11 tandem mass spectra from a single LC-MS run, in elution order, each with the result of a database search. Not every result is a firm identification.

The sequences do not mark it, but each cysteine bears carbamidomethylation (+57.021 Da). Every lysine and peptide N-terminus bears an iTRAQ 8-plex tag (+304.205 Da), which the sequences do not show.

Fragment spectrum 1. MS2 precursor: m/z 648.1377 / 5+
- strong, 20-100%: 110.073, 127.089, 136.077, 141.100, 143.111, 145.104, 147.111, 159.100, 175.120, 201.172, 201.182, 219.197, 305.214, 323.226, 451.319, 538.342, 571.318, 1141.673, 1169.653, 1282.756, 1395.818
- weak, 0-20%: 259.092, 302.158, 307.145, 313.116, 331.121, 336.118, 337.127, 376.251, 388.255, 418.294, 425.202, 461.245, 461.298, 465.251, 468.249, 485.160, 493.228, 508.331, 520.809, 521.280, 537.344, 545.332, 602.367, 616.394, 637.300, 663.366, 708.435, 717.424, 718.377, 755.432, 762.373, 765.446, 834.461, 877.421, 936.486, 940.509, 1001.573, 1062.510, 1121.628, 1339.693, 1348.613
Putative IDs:
  KSSEEIINTGNDASENTEGLSK at M+1: 0.60
  KSSEEIINTGN[+0.9840]DASENTEGLSK: 0.25
  KSSEEIINTGNDASEN[+0.9840]TEGLSK: 0.05
Matched peaks for the first candidate:
y1: 451.32
y2: 538.34
y10: 1339.69
b4(2+): 520.81
b5: 1169.65
b6: 1282.76
b7: 1395.82
b8(2+): 755.43
b10(2+): 834.46
int. SEN: 331.12

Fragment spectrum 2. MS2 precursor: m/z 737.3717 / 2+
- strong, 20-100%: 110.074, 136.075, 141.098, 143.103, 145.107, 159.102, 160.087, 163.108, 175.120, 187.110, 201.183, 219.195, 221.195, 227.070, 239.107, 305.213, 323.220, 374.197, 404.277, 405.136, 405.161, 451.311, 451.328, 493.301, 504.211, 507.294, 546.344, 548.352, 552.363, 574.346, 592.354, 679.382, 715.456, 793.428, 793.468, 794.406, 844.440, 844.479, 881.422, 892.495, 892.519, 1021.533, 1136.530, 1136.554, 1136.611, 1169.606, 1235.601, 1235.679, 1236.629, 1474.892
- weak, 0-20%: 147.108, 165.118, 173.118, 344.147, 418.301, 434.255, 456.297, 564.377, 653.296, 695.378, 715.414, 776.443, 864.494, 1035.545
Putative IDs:
  STVSGGVEDVYG: 0.99
Matched peaks:
y2: 239.11
b3: 592.35
b4: 679.38
b6: 793.43
b7: 892.50
b8: 1021.53
b9: 1136.55
b3-H2O: 574.35
a7: 864.49
Imm-Y: 136.08

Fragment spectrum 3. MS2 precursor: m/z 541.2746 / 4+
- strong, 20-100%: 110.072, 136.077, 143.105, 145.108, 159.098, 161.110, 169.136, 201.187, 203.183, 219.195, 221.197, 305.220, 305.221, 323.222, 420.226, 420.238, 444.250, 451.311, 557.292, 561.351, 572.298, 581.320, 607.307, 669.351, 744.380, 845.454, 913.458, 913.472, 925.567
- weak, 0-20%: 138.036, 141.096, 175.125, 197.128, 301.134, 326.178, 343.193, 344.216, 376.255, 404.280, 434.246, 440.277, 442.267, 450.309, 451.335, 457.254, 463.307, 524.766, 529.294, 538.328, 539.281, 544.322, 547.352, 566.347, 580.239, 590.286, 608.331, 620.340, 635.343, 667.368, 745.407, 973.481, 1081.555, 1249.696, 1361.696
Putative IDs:
  DHLQN[+0.9840]YIQTHYTAPR: 0.70
  DHLQNYIQTHYTAPR at M+1: 0.15
  DHLQ[+0.9840]NYIQTHYTAPR: 0.15
Matched peaks for the first candidate:
y4: 444.25
y6: 744.38
y8: 973.48
b1: 420.24
b2: 557.29
b5: 913.47
b12(3+): 607.31
y3-NH3: 326.18
y5-NH3: 590.29
b2-H2O: 539.28
a2: 529.29
Imm-H: 110.07
Imm-Y: 136.08

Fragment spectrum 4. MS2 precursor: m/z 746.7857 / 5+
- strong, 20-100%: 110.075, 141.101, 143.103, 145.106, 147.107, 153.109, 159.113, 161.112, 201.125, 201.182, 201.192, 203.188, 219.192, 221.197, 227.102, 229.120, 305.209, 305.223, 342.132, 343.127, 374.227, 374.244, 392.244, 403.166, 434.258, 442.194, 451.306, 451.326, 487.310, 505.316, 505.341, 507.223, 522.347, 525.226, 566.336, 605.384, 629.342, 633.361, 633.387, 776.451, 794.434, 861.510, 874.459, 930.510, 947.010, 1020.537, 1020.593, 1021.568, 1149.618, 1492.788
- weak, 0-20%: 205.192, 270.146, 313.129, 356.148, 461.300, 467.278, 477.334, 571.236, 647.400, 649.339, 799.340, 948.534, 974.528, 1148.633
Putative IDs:
  SLQLDSAEETN[+0.9840]GSVTPEDVKPEEVDK: 0.60
  SLQLDSAEETNGSVTPEDVKPEEVDK at M+1: 0.30
Matched peaks for the first candidate:
y1: 451.33
y2: 566.34
y6: 1020.54
y8(2+): 776.45
y11(2+): 947.01
b1: 392.24
b3: 633.39
b5: 861.51
b6: 948.53
b8: 1148.63
y3-H2O: 647.40
b2-H2O: 487.31
b6-H2O: 930.51
a2: 477.33
a3: 605.38
int. PED: 342.13

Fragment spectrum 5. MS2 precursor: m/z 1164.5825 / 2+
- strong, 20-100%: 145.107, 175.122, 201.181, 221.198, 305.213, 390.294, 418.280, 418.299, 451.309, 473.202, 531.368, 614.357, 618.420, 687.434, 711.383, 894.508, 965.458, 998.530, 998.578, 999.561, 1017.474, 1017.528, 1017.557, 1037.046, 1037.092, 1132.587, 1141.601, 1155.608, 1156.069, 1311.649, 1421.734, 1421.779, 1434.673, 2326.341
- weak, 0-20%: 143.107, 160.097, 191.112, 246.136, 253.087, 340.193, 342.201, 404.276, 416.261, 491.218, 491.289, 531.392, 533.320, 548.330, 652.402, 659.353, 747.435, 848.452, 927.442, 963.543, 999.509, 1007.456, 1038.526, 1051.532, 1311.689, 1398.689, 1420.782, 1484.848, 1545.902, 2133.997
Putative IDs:
  LLSEFSQSN[+0.9840]STTNPTQLR: 0.60
Matched peaks:
y1: 175.12
y3: 416.26
y5: 614.36
y9: 1017.53
y13: 1434.67
b1: 418.30
b3: 618.42
b5: 894.51
b9: 1311.69
b10: 1398.69
y6-NH3: 711.38
y9-H2O: 999.51
b6-H2O: 963.54
a1: 390.29
p-H2O(2+): 1155.61
p-NH3(2+): 1156.07
whole tag: 305.21

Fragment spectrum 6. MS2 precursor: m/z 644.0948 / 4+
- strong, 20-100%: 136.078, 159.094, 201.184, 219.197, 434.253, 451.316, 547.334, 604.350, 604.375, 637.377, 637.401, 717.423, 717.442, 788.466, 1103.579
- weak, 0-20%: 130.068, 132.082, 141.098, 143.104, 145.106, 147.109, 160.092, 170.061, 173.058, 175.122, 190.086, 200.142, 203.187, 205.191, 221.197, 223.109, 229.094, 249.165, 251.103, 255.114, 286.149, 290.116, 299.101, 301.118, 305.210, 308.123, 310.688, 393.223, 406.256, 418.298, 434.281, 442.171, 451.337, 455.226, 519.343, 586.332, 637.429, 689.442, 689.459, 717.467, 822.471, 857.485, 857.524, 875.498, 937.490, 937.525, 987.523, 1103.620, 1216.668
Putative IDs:
  EIGLASNNIGSYIN[+0.9840]GQWK: 0.95
Matched peaks:
y1: 451.32
y2: 637.40
y4: 822.47
y5: 937.49
b1: 434.25
b2: 547.33
b3: 604.35
b4: 717.44
b5: 788.47
b6: 875.50
b8: 1103.62
b9: 1216.67
y1-NH3: 434.28
y2-NH3(2+): 310.69
b6-H2O: 857.49
a1: 406.26
a2: 519.34
a4: 689.44
int. SY: 251.10
int. GSY: 308.12
Imm-Y: 136.08
Imm-W: 159.09
whole tag: 305.21

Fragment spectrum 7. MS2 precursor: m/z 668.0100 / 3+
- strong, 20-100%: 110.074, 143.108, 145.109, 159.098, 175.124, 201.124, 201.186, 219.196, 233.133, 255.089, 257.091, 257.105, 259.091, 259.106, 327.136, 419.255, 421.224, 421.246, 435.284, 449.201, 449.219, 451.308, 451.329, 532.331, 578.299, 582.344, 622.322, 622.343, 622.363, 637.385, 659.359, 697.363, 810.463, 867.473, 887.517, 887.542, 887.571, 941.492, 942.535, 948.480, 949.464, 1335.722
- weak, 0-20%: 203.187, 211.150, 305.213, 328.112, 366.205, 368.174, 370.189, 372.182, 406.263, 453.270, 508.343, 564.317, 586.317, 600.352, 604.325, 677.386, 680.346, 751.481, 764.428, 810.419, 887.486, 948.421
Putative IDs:
  TTDPNDIMLN[+0.9840]FFLR: 0.45
  TTDPNDIMLN[+0.9840]FFIR: 0.45
Matched peaks for the first candidate:
y4: 582.34
y5: 697.36
y6: 810.46
y7: 941.49
b1: 406.26
b3: 622.34
b6: 948.48
y5-NH3: 680.35
b3-H2O: 604.33
whole tag: 305.21

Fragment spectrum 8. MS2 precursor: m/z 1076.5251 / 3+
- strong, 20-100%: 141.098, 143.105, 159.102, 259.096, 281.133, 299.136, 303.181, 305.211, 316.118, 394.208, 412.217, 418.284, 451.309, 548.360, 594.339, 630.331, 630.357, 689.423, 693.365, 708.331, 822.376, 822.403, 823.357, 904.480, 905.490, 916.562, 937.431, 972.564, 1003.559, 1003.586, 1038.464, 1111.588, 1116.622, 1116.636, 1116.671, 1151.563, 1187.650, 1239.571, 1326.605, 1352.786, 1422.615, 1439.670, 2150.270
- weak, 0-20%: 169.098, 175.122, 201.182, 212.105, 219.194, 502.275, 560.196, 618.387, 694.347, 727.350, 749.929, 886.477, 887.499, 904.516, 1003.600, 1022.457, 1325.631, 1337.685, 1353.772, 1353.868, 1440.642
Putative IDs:
  ALEASQVLAESLAAENSSLTDNYNQQR at M+1: 0.70
  ALEASQVLAESLAAEN[+0.9840]SSLTDNYNQQR: 0.30
Matched peaks for the first candidate:
y1: 175.12
y2: 303.18
y6: 822.40
y7: 937.43
y8: 1038.46
y9: 1151.56
y11: 1325.63
y12: 1439.67
b3: 618.39
b4: 689.42
b6: 904.52
b7: 1003.59
b8: 1116.67
y12-NH3: 1422.62
b6-NH3: 887.50

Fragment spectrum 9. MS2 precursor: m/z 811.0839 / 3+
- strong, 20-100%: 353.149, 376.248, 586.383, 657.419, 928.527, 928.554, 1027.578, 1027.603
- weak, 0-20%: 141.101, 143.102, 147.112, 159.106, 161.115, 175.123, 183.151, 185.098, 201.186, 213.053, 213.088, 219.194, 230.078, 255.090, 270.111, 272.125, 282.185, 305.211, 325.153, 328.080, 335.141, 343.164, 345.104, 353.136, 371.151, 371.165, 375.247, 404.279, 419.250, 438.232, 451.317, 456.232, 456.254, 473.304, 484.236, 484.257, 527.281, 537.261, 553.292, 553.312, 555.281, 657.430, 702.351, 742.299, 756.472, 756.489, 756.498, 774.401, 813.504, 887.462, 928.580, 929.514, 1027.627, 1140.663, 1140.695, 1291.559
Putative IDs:
  APIAVGDVIPDGTLAFLDNDN: 0.90
Matched peaks:
y12: 1291.56
b1: 376.25
b2: 473.30
b3: 586.38
b4: 657.42
b5: 756.49
b6: 813.50
b7: 928.53
b8: 1027.60
b9: 1140.70
y2-H2O: 230.08
y3-NH3: 345.10
int. VGD: 272.13
int. PDGT: 371.15
int. PDGTL: 484.24
int. PIAVGD: 553.29
whole tag: 305.21

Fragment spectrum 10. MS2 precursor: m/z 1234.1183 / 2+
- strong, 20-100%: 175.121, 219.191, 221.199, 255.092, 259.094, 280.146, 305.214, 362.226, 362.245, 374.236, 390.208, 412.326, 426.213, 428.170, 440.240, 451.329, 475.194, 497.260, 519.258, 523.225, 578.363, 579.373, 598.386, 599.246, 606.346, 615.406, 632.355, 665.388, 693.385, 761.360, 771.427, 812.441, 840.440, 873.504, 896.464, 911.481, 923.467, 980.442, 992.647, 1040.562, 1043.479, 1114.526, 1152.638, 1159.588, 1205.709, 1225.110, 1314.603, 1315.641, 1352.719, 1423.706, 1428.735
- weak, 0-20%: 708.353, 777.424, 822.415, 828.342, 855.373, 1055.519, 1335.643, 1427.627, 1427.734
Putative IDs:
  GPFSFAQLAEAFTYLETNR at M+1: 0.99
Matched peaks:
y1: 175.12
y3: 390.21
y4: 519.26
y7: 896.46
y12: 1427.73
b3: 606.35
b4: 693.39
b5: 840.44
b6: 911.48
b8: 1152.64
b10: 1352.72
a3: 578.36
p-NH3(2+): 1225.11
whole tag: 305.21
y12+i: 1428.74

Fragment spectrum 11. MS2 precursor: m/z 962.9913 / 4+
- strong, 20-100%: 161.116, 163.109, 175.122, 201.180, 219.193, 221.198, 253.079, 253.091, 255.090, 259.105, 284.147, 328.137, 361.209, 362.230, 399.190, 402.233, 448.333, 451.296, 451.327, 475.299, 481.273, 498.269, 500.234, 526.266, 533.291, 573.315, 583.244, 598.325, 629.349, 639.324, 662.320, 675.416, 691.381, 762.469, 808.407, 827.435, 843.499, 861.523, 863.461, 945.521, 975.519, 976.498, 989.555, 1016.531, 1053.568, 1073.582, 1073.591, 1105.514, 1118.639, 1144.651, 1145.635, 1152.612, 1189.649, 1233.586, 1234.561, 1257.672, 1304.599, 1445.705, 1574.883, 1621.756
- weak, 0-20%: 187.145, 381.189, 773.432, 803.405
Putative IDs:
  ASDIPWVALIGQSVSIATAQSGSAGAENSLETAWR at M+1: 0.85
Matched peaks:
y4: 533.29
y5: 662.32
y8: 976.50
y9: 1105.51
y11: 1233.59
y12: 1304.60
b4: 691.38
b7: 1073.59
b8: 1144.65

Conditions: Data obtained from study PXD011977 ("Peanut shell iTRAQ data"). Material from Arachis hypogaea was analysed. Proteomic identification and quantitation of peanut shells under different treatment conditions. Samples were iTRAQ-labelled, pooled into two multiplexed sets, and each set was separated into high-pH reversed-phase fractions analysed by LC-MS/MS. Experimental condition: run type: fraction series; material: shell; extract: high-pH reversed-phase peptide fraction; itraq channels: mixed treatment conditions. The digest was prepared with trypsin. MS instrument: TripleTOF 5600.